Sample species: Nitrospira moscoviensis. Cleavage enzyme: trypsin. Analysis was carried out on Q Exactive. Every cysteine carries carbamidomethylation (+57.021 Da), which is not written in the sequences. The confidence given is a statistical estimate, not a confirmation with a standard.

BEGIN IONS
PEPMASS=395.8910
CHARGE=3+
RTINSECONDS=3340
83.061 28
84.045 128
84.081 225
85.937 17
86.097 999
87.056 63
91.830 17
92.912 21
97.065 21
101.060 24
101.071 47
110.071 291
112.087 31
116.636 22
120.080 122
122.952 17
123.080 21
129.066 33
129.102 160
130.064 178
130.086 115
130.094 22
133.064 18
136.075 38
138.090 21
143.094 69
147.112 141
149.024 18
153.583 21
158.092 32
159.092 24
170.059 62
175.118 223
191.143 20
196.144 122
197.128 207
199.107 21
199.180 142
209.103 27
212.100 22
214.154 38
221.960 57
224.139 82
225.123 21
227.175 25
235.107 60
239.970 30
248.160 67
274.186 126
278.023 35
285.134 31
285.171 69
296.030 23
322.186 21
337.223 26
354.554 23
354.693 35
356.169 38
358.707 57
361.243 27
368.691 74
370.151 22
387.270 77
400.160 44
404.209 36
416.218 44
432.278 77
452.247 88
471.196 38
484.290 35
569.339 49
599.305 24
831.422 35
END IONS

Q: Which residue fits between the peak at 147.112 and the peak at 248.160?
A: The gap amounts to 101.048; the matching residue is threonine (T) at residue mass 101.048.

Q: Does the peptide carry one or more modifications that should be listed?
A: No modification to report.

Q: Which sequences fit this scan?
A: QLIDFHALTK
Estimated probability: 0.99

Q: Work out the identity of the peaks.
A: imm. L/I at 86.097; imm. H at 110.071; imm. K-17 at 84.081; y1-18 at 129.102; int(LI-28) at 199.180; y1 at 147.112; imm. Q-17 at 84.045; imm. F at 120.080; y1-17 at 130.086; b4-18 at 452.247; b2-18 at 224.139; y4 at 432.278; b6-18^2 at 368.691; y5^2 at 285.171; y2 at 248.160; y6^2 at 358.707; y5 at 569.339; a1 at 101.071; int(DFH) at 400.160; y7^2 at 416.218; int(DFHA) at 471.196; int(FHA) at 356.169; a2 at 214.154; b7-18^2 at 404.209; y7 at 831.422; int(FH) at 285.134; int(HA) at 209.103; y3 at 361.243; b3-18 at 337.223; int(LI) at 227.175; b2-17 at 225.123; int(HAL) at 322.186

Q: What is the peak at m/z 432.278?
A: You are looking at y4 at m/z 432.278, which corresponds to the last 4 residues (ALTK), charge 1+.

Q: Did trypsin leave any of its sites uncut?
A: The peptide contains none.